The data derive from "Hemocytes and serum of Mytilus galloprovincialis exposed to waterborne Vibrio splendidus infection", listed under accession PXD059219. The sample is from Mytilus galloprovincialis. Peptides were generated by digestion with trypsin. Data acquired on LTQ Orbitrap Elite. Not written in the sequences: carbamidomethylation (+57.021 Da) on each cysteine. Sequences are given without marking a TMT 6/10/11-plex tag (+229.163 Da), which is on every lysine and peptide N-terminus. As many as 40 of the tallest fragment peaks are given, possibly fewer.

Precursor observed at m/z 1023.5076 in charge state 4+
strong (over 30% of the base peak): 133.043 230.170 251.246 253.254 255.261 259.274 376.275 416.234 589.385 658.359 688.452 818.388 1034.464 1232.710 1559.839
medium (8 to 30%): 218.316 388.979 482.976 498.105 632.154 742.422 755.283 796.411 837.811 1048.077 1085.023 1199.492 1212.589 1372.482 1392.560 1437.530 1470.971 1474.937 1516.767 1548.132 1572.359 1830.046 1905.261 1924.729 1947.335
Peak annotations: 133.043: immonium C(cam), 230.170: whole tag, 376.275: y1, 416.234: b2, 589.385: y3, 658.359: b4, 688.452: y4, 818.388: b5, 1034.464: b7, 1232.710: y9, 1392.560: b10, 1559.839: y12
Interpretation: ADIECTDNEDGACMVTYKPTEPGNYIVNVK
Confidence: fairly confident, 90%
Alternative assignments: -
Elemental formula: C167[13C]12H283N40[15N]3O59S3; Theoretical neutral mass: 4089.9942 Da; Intensity explained: 42%; Backbone bonds with an ion: 10 of 29; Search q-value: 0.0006; Protein: Calponin-homology (CH) domain-containing protein (MGAL_10B092334B, A0A8B6CEG0)